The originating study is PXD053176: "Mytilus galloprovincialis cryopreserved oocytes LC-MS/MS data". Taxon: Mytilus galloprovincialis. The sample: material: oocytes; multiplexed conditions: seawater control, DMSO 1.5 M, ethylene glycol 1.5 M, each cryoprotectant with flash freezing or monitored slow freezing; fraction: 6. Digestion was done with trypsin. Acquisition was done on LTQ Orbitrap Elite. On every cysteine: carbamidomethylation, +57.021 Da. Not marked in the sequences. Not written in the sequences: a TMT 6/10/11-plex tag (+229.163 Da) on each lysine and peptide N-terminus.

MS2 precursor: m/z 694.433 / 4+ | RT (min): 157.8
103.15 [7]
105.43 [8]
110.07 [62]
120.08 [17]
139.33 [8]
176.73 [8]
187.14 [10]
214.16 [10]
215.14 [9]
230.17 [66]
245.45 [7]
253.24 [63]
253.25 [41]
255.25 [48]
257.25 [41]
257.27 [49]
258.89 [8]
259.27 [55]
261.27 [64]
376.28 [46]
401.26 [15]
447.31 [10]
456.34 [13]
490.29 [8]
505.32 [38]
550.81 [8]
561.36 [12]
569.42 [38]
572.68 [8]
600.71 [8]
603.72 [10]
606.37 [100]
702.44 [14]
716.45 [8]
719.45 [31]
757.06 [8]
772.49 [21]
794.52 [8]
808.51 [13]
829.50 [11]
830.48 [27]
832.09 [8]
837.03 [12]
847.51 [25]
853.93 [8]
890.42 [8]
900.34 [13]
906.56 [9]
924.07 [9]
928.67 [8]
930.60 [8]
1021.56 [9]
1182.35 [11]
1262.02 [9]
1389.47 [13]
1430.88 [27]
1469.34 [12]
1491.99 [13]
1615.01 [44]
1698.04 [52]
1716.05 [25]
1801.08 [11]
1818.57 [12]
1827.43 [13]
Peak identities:
- 230.17: intact tag
- 376.28: y1
- 505.32: y2
- 572.68: b9^3
- 606.37: y3
- 702.44: b2
- 719.45: y4
- 772.49: b7^2
- 829.50: y5-H2O
- 830.48: y5-NH3
- 847.51: y5
- 906.56: b10-NH3^2
- 1430.88: b6
- 1615.01: b8
- 1698.04: b9-H2O
- 1716.05: b9
First choice: DKKIEELATLVQLTEK
Conf.: high, 99%
PTMs: only the fixed ones
Monoisotopic mass: 2773.6976 Da
Source protein: Leucine-rich PPR motif-containing protein, mitochondrial (MGAL_10B060224, A0A8B6CJW3)
Protein positions: 862-877
Organism: Mytilus galloprovincialis
Neutral mass: 2773.703 Da
Residues the ladder does not order: D1-K2, K3-E6, L10-V11